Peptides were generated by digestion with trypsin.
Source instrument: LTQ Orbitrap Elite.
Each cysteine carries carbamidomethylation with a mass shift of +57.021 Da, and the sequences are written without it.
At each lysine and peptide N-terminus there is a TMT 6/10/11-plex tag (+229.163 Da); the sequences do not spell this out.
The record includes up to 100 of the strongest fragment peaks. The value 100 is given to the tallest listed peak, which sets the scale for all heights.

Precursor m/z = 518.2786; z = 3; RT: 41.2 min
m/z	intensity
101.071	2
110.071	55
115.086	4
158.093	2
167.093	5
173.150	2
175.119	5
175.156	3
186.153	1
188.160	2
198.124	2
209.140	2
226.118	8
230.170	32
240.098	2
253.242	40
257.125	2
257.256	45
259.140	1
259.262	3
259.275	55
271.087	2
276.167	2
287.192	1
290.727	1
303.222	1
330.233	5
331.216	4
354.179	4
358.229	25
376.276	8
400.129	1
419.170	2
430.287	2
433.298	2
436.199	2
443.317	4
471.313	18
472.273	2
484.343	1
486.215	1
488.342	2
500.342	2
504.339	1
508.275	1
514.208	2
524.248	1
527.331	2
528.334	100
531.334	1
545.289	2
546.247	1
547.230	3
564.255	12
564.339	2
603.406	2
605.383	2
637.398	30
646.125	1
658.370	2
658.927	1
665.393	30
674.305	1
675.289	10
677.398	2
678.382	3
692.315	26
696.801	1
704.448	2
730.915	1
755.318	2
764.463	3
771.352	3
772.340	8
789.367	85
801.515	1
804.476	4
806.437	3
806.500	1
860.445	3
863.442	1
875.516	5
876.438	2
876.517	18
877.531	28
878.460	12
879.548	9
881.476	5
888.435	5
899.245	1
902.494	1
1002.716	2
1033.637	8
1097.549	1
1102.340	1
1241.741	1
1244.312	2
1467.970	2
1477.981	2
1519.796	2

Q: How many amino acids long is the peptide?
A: It has 11 residues.

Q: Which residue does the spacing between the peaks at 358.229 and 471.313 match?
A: Gap: 113.084 | Match: leucine or isoleucine (L/I) | Residue mass: 113.084

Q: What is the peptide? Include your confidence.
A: QLGHVPQQCTR (confidence 99%)

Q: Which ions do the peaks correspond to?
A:
175.119 y1
276.167 y2
436.199 y3
564.255 y4
692.315 y5
789.367 y6
888.435 y7
358.229 b1
471.313 b2
528.334 b3
665.393 b4
764.463 b5
158.093 y1-NH3
259.140 y2-NH3
419.170 y3-NH3
546.247 y4-H2O
547.230 y4-NH3
674.305 y5-H2O
675.289 y5-NH3
771.352 y6-H2O
772.340 y6-NH3
330.233 a1
443.317 a2
500.342 a3
637.398 a4
198.124 internal PQ-CO
226.118 internal PQ
257.125 internal QQ
354.179 internal PQQ
514.208 internal PQQC
101.071 immonium Q
110.071 immonium H
230.170 intact tag

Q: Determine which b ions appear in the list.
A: b1, b2, b3, b4 and b5.